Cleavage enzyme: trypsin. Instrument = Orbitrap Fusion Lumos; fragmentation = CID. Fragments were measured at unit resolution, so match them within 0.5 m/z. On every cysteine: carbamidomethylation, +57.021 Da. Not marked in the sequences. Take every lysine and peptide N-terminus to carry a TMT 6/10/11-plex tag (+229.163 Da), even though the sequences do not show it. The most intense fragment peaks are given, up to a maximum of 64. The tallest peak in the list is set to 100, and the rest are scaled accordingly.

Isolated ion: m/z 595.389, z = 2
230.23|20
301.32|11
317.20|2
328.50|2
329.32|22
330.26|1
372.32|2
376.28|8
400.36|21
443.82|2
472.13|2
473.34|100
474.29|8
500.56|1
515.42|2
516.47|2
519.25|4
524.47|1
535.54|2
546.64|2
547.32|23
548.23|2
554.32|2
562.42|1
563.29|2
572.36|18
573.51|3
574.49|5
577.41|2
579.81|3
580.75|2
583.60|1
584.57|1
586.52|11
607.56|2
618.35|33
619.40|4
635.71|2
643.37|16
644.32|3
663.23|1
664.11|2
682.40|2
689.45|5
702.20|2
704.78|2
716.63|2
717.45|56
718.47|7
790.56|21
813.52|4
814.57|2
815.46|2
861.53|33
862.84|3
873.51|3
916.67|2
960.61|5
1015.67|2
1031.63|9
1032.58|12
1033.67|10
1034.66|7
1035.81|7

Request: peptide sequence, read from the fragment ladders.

The precursor, m/z 595.389 with charge state 2+, has neutral mass 1188.763 Da.

Stepping through the y ions from the C-terminus, beginning from water plus a proton (19.018):
y1 376.28: +357.26 = K(+229.16)
y2 473.34: +97.06 = P
y3 572.36: +99.02 = V
y4 643.37: +71.01 = A
y5 790.56: +147.19 = F
y6 861.53: +70.97 = A
Between the last y ion and the whole peptide (MH+): 328.24 = V with the terminal +229.16

The b ladder begins at 1.007 (a proton) and is read from the N-terminus:
b1 329.32: +328.31 = V with the terminal +229.16
b2 400.36: +71.04 = A
b3 547.32: +146.96 = F
b4 618.35: +71.03 = A
b5 717.45: +99.10 = V
How far from the last b ion to MH+ minus water? 454.31 = a gap, perhaps K(+229.16) + P

Record: peptide VAFAVPK, matched; mass 1188.764 Da, calculated.

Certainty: very high
What each peak is:
ion	m/z
a1	301.32
b1	329.32
a2	372.32
y1	376.28
b2	400.36
y2	473.34
y2 13C	474.29
a3	519.25
b3	547.32
b3 13C	548.23
y3-H2O	554.32
y3	572.36
y3 13C	573.51
prec-H2O 2+	586.52
b4	618.35
b4 13C	619.40
y4	643.37
y4 13C	644.32
a5	689.45
b5	717.45
b5 13C	718.47
y5	790.56
y6	861.53